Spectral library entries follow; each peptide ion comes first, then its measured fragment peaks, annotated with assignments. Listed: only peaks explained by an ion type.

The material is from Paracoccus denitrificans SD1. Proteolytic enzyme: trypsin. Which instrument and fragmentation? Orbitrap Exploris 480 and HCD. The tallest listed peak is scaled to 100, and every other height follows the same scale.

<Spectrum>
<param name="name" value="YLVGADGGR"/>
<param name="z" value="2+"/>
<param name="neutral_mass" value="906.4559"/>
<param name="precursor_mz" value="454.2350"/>
<mz_array>86.097 136.076 249.160 175.119 72.082 631.316 532.246 277.154 289.161 88.040 158.092</mz_array>
<intensity_array>100 48 42 38 33 31 20 18 12 9 8</intensity_array>
<label>"immonium L/I" "immonium Y" "a2" "y1" "immonium V" "y7" "y6" "b2" "y3" "immonium D" "y1-NH3"</label>
</Spectrum>
P(correct): 0.95

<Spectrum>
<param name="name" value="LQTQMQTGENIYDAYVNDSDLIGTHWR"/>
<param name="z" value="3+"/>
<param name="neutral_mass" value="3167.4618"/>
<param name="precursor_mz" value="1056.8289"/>
<mz_array>1313.622 656.326 242.150 1412.693 1084.553 1575.747 230.113 1924.900 769.410 1199.578 1761.824 1646.791 882.494 1220.070 498.260 1169.538 1275.582 1349.615 361.198 225.123 343.198 602.294 1464.161 361.152 962.942 997.526 325.186 1244.596 471.257 599.306 1284.099 788.371 1211.563 1296.595 350.135</mz_array>
<intensity_array>100 90 79 65 45 39 37 33 33 31 31 30 29 27 26 25 24 22 20 19 16 15 15 14 14 14 13 12 12 12 12 12 11 11 11</intensity_array>
<label>"y11" "y5" "b2" "y12" "y9" "y13" "int. QT" "y16" "y6" "y10" "y15" "y14" "y7" "y21^2" "y3" "y20^2" "y22-NH3^2" "y23^2" "y2" "b2-NH3" "b3" "b5" "y25^2" "int. TQM" "y16^2" "y8" "b3-H2O" "b11" "b4" "y4" "y22^2" "y13^2" "y21-NH3^2" "y11-NH3" "int. YDA"</label>
</Spectrum>
P(correct): 0.99

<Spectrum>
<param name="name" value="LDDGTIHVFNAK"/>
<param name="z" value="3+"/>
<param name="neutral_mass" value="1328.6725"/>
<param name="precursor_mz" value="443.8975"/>
<mz_array>608.801 715.388 129.102 479.262 201.123 578.331 493.774 147.113 551.288 110.072 358.198 229.118 130.087 218.150 600.292 828.472 599.796 389.130 231.061 332.193 274.104 120.081 414.739 203.066 484.767 288.083</mz_array>
<intensity_array>100 94 63 63 62 57 56 56 54 53 51 46 34 32 27 26 26 25 24 23 20 20 18 16 15 15</intensity_array>
<label>"y11^2" "y6" "y1-H2O" "y4" "a2" "y5" "y9^2" "y1" "y10^2" "immonium H" "y6^2" "b2" "y1-NH3" "y2" "y11-NH3^2" "y7" "y11-H2O^2" "int. DDGT" "int. DD" "y3" "int. DGT" "immonium F" "y7^2" "int. DD-CO" "y9-H2O^2" "int. DDG"</label>
</Spectrum>
P(correct): 0.99

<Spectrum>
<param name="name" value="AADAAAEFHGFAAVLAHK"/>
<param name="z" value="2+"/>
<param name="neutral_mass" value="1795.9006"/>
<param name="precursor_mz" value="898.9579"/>
<mz_array>284.171 1050.584 913.529 329.146 258.108 1197.647 1513.740 355.208 400.183 1329.628 1326.698 468.293 770.403 266.163 884.394 1442.720 1397.735 600.262 471.220 1230.566 147.113 734.888 1159.516 1088.482 709.433 889.944 209.103</mz_array>
<intensity_array>100 72 71 61 60 53 51 45 42 40 39 37 36 35 35 34 30 28 28 28 24 21 20 19 18 11 11</intensity_array>
<label>"y2" "y10" "y9" "b4" "b3" "y11" "b16" "y3" "b5" "b14" "y12" "y4" "y15^2" "y2-H2O" "b9" "b15" "y13" "b7" "b6" "b13" "y1" "y14^2" "b12" "b11" "y7" "p-H2O^2" "int. AH"</label>
</Spectrum>
P(correct): 0.99

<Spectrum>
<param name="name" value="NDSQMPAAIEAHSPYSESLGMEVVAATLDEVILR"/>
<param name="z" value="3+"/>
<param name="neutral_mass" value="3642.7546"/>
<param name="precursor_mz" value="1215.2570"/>
<mz_array>1100.632 1199.701 1029.595 958.560 1298.771 1615.874 445.167 576.207 1534.786 1427.809 857.513 427.156 744.424 629.401 1559.853 1173.495 1558.853 500.355 559.183 1043.465 2292.176 401.288 288.203 317.109 1612.706</mz_array>
<intensity_array>100 89 64 48 42 37 36 36 31 27 26 24 21 19 12 11 10 8 8 8 8 7 7 7 6</intensity_array>
<label>"y10" "y11" "y9" "y8" "y12" "y15" "b4" "b5" "y29^2" "y13" "y7" "b4-H2O" "y6" "y5" "y14 iso1" "b22^2" "y14" "y4" "b5-NH3" "b20^2" "y21" "y3" "y2" "b3" "b15"</label>
</Spectrum>
P(correct): 0.99